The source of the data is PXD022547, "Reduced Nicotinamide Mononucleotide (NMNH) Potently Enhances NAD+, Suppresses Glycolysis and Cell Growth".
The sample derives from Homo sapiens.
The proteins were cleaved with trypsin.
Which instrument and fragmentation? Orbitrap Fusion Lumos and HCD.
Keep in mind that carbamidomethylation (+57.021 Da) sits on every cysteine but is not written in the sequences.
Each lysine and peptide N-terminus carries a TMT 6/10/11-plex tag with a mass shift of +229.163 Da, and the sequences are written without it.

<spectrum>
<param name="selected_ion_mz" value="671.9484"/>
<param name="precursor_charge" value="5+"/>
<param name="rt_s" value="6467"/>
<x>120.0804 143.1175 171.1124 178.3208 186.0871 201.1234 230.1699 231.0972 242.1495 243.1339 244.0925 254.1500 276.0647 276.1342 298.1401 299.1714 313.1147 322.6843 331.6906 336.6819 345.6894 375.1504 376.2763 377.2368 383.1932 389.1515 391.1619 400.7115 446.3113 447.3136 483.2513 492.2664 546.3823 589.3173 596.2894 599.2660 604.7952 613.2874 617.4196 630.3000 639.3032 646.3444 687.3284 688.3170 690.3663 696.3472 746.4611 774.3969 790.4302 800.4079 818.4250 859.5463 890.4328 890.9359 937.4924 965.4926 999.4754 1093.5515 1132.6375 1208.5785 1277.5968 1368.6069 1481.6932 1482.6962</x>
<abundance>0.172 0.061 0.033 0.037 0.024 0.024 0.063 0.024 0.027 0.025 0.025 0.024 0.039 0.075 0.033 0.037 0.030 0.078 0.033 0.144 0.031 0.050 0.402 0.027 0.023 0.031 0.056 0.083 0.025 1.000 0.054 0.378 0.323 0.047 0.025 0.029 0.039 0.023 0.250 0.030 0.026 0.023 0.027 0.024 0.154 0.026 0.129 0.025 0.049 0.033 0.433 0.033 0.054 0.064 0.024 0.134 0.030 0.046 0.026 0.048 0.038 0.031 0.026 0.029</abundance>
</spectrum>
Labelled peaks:
y1	376.2763
y2	447.3136
y3	546.3823
y4	617.4196
y5	746.4611
y6	859.5463
y9	1132.6375
b1	377.2368
b2	492.2664
b3	589.3173
b4	690.3663
b5	818.4250
b6	965.4926
b7	1093.5515
b8	1208.5785
b9	1368.6069
b10	1481.6932
b5-H2O	800.4079
a5	790.4302
a6	937.4924
int(GL-CO)	143.1175
int(GL)	171.1124
int(QG)	186.0871
int(TE)	231.0972
int(IQ)	242.1495
int(LE)	243.1339
int(QD)	244.0925
int(DC)	276.0647
int(QF)	276.1342
int(IQG)	299.1714
int(TGTD)	375.1504
int(DCI)	389.1515
int(FQD)	391.1619
imm. F	120.0804
cleaved tag	230.1699
b10 13C	1482.6962
Top candidate: FDPTQFQDCIIQGLTETGTDLEAVAK - 99%
Formula: C142[13C]8H237N33[15N]2O49S
Backbone bonds with an ion: 17 of 25
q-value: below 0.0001
Species: Homo sapiens
Neutral mass: 3354.706 Da
Order taken from the database: I11-T17, G18-D20